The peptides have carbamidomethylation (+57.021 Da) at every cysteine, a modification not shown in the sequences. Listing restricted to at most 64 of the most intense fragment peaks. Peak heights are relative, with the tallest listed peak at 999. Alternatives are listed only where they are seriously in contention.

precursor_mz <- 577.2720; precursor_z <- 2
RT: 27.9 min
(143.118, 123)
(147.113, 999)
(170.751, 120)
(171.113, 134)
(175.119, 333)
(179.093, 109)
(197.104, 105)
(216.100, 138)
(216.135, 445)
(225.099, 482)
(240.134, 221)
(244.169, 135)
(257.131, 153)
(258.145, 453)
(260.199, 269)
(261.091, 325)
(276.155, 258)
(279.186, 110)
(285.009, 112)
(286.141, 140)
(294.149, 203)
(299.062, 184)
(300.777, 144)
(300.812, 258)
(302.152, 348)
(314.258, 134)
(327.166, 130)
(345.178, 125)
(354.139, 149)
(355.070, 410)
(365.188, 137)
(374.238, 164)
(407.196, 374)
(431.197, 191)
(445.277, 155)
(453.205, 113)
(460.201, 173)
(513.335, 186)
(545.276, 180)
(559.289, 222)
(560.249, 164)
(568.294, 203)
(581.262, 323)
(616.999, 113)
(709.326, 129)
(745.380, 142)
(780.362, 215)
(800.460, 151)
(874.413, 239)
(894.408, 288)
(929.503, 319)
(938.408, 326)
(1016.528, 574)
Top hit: SKEDIDTAM(ox)K
Match confidence: confident, 99%
Modifications: oxidation on M9 | Chemical formula: C46H80N12O20S | Monoisotopic mass: 1152.5333 Da | Precursor error: -3.3 ppm | Bond coverage: 7 of 9 | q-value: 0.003 | Residues whose order the peaks leave open: S1-K2, D6-T7
What each peak is:
(143.118, 123) [?]
(147.113, 999) [y1]
(170.751, 120) [?]
(171.113, 134) [?]
(175.119, 333) [?]
(179.093, 109) [?]
(197.104, 105) [?]
(216.100, 138) [?]
(216.135, 445) [b2]
(225.099, 482) [?]
(240.134, 221) [?]
(244.169, 135) [?]
(257.131, 153) [?]
(258.145, 453) [?]
(260.199, 269) [?]
(261.091, 325) [?]
(276.155, 258) [?]
(279.186, 110) [?]
(285.009, 112) [?]
(286.141, 140) [?]
(294.149, 203) [y2]
(299.062, 184) [?]
(300.777, 144) [?]
(300.812, 258) [?]
(302.152, 348) [?]
(314.258, 134) [?]
(327.166, 130) [b3-H2O]
(345.178, 125) [b3]
(354.139, 149) [?]
(355.070, 410) [?]
(365.188, 137) [y3]
(374.238, 164) [?]
(407.196, 374) [?]
(431.197, 191) [?]
(445.277, 155) [?]
(453.205, 113) [?]
(460.201, 173) [b4]
(513.335, 186) [?]
(545.276, 180) [p-CH4SO 2+]
(559.289, 222) [?]
(560.249, 164) [?]
(568.294, 203) [?]
(581.262, 323) [y5]
(616.999, 113) [?]
(709.326, 129) [?]
(745.380, 142) [?]
(780.362, 215) [?]
(800.460, 151) [?]
(874.413, 239) [y8-CH4SO]
(894.408, 288) [?]
(929.503, 319) [?]
(938.408, 326) [y8]
(1016.528, 574) [?]

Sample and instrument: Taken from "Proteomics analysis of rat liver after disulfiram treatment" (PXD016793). Organism: Rattus norvegicus. The proteins underwent trypsin digestion. Peptides were fragmented with HCD and the spectra were recorded on Q Exactive.